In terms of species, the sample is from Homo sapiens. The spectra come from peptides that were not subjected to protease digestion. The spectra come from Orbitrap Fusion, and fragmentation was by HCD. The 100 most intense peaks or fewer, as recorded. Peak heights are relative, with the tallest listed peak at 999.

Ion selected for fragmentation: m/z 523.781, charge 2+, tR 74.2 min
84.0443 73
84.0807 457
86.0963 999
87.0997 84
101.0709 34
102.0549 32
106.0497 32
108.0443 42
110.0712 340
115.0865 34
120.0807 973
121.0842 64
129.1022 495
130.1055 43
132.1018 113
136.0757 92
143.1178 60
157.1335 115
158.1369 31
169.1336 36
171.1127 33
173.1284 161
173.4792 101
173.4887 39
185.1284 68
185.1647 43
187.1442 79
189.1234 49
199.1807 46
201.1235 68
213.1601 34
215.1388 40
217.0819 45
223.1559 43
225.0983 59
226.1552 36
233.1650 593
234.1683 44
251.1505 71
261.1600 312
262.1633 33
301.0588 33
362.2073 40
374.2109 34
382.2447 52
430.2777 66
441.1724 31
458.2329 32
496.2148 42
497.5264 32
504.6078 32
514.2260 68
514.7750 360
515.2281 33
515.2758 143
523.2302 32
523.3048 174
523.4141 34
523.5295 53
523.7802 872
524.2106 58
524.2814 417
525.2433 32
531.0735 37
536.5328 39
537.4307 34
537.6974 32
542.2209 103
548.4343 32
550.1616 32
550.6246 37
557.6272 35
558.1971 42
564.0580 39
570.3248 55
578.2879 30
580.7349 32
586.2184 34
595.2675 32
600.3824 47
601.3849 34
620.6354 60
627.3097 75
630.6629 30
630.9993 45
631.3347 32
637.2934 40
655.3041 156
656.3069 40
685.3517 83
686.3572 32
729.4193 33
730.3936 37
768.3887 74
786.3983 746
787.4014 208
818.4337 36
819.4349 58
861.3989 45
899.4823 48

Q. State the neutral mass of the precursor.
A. The value is 1045.547 Da, the product of (m/z − 1.00728) and 2.

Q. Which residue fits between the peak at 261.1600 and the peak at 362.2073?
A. Delta = 101.0473; match: threonine (T) (residue mass 101.0477).

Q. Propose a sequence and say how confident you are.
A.
1. FLTDTSHLL (confident)

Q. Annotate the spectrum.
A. Imm-L/I at 86.10, Imm-L/I+i at 87.10, Imm-H at 110.07, Imm-F at 120.08, Imm-F+i at 121.08, y1 at 132.10, internal-LT-CO at 187.14, internal-LT at 215.14, internal-TD at 217.08, internal-HL-CO at 223.16, internal-SH at 225.10, a2 at 233.17, a2+i at 234.17, internal-HL at 251.15, b2 at 261.16, b2+i at 262.16, b3 at 362.21, y3 at 382.24, internal-DTSH at 441.17, b8^2 at 458.23, parent-H2O^2 at 514.78, parent-H2O^2+i at 515.28, parent^2 at 523.78, parent^2+i at 524.28, y5 at 570.32, b5 at 578.29, y6 at 685.35, y6+i at 686.36, y7-H2O at 768.39, y7 at 786.40, y7+i at 787.40, y8 at 899.48

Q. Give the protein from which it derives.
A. Nesprin-2 (SYNE2, Q8WXH0), residues 5715 to 5723.

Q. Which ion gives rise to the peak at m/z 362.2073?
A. At m/z 362.2073: b3, corresponding to the first 3 residues (FLT), charge 1+.

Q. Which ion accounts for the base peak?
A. It is Imm-L/I at m/z 86.0963: the immonium ion of leucine or isoleucine.